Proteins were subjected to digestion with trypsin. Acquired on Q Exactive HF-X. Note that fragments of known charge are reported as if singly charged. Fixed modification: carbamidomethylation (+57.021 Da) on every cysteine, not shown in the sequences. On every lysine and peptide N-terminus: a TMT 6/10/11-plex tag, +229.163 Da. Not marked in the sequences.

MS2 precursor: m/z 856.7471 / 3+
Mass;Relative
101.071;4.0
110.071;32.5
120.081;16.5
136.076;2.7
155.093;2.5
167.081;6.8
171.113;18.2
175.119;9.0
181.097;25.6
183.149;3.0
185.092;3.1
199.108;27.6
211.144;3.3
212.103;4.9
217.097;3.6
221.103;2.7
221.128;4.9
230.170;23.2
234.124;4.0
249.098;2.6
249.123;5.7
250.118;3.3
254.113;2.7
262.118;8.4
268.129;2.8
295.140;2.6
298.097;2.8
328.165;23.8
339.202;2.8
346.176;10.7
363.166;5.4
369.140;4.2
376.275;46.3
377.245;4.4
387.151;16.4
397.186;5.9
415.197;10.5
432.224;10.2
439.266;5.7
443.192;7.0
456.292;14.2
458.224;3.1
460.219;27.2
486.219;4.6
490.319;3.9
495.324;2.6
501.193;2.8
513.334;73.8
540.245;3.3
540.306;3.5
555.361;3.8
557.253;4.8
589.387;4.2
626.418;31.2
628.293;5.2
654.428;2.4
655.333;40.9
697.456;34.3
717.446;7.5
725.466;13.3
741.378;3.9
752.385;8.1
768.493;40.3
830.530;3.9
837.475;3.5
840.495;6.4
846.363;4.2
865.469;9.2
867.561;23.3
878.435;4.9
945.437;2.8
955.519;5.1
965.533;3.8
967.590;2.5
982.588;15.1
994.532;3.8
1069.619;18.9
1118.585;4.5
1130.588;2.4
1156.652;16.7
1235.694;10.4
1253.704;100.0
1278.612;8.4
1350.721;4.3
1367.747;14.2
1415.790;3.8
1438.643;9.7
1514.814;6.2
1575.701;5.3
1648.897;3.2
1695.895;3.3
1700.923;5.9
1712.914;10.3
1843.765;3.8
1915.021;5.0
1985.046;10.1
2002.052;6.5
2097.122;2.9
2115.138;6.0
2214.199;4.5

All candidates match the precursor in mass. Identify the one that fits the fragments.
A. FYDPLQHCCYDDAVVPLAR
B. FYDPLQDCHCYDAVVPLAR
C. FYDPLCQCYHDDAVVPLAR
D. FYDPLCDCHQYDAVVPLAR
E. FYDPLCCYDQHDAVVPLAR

Candidate A, FYDPLQHCCYDDAVVPLAR.

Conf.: 0.99
Assignments: 101.071 imm(Q) | 110.071 imm(H) | 120.081 imm(F) | 136.076 imm(Y) | 175.119 y1 | 230.170 cleaved tag | 377.245 b1 | 439.266 y4-17 | 456.292 y4 | 540.306 b2 | 555.361 y5 | 654.428 y6 | 655.333 b3 | 725.466 y7 | 752.385 b4 | 837.475 a5 | 840.495 y8 | 865.469 b5 | 955.519 y9 | 1118.585 y10 | 1130.588 b7 | 1278.612 y11 | 1438.643 y12 | 1575.701 y13 | 1843.765 b12